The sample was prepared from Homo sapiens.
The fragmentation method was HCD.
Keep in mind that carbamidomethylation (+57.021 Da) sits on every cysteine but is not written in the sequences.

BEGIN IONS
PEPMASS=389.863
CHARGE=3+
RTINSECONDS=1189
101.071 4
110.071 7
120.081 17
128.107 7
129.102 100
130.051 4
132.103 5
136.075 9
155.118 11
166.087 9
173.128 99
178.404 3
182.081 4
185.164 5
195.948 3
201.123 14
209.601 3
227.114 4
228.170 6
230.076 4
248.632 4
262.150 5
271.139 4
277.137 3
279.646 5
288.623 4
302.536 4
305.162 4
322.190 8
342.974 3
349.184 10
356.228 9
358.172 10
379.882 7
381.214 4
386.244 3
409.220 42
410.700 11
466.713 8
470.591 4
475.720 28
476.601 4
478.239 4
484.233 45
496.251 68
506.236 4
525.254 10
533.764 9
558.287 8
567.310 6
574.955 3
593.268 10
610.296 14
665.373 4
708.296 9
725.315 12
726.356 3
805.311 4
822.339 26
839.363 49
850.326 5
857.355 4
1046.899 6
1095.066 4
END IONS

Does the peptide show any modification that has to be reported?
None.

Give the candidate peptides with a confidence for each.
- TVKNDNSSRF (99%)

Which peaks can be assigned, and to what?
- 166.087: y1
- 322.190: y2
- 409.220: y3
- 496.251: y4
- 248.632: y4^2
- 610.296: y5
- 725.315: y6
- 839.363: y7
- 484.233: y8^2
- 533.764: y9^2
- 201.123: b2
- 558.287: b5
- 279.646: b5^2
- 305.162: y2-NH3
- 478.239: y4-H2O
- 593.268: y5-NH3
- 708.296: y6-NH3
- 822.339: y7-NH3
- 475.720: y8-NH3^2
- 525.254: y9-NH3^2
- 271.139: b5-NH3^2
- 173.128: a2
- 228.170: int VK
- 230.076: int ND
- 358.172: int KND
- 120.081: immonium F

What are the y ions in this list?
y1, y2, y3, y4, y5, y6, y7, y8 and y9.

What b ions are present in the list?
b2 and b5.

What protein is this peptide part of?
Myosin-10 (MYH10, P35580), residues 233 to 242 (not unique: other genes encoding it, 3).

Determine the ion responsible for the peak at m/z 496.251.
You are looking at y4 at m/z 496.251, which corresponds to the last 4 residues (SSRF), charge 1+.